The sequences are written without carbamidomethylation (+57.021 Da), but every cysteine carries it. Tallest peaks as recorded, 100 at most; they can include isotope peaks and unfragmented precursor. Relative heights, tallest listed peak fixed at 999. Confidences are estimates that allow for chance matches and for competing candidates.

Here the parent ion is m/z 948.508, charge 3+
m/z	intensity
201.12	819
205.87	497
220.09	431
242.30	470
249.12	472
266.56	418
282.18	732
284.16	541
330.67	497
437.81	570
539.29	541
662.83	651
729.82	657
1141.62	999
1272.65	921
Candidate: VTVTYADDQLAKLQKSIWMLQAHLA - 60%
Observed mass: 2842.502 Da
Interpreted peaks: {"539.29": "y5", "1272.65": "y22^2", "201.12": "b2", "282.18": "b3-H2O"}

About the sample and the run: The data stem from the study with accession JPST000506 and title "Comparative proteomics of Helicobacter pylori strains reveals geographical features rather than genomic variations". Proteolysis was carried out with trypsin.